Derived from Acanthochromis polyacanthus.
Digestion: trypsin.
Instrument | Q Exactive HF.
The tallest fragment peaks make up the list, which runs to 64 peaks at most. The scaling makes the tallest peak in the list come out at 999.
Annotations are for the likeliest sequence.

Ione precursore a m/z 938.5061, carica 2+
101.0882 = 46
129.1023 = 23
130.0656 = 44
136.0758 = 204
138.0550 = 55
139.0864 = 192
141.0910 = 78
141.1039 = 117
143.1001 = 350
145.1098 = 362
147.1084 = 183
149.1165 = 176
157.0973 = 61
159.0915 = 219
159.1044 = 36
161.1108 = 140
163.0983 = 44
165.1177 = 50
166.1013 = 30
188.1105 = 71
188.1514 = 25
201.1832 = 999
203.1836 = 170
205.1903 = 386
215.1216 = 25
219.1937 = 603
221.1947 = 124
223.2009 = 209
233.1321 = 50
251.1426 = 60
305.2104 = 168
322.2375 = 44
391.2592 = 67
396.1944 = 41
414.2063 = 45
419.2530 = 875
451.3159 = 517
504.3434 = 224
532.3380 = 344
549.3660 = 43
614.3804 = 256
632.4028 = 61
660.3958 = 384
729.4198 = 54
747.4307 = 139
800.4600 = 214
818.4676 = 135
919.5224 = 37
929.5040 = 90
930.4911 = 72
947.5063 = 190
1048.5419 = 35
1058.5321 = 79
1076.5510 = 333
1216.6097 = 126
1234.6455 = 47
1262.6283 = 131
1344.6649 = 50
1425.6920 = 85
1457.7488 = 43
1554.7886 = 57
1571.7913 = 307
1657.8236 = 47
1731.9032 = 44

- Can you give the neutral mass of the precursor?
  1874.998 Da [(m/z − 1.00728) × 2].

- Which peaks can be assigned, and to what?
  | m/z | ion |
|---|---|
| 136.0758 | Imm-Y |
| 159.0915 | Imm-W |
| 305.2104 | whole tag |
| 391.2592 | a1 |
| 419.2530 | b1 |
| 451.3159 | y1 |
| 504.3434 | a2 |
| 532.3380 | b2 |
| 614.3804 | y2 |
| 632.4028 | a3 |
| 660.3958 | b3 |
| 729.4198 | b4-18 |
| 747.4307 | b4 |
| 800.4600 | y3 |
| 818.4676 | b5 |
| 929.5040 | y4 |
| 930.4911 | b6-17 |
| 947.5063 | b6 |
| 1058.5321 | y5 |
| 1076.5510 | b7 |
| 1216.6097 | y7 |
| 1262.6283 | b8 |
| 1344.6649 | y8 |
| 1425.6920 | b9 |
| 1457.7488 | y9 |

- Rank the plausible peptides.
  1. [iTRAQ8plex]-NLQSAEEWYK[iTRAQ8plex], almost certain, 99%

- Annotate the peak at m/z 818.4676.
  Ion b5 is the peak at m/z 818.4676: the first 5 residues (NLQSA), charge 1+.

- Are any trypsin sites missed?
  Zero.

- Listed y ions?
  y1, y2, y3, y4, y5, y7, y8 and y9.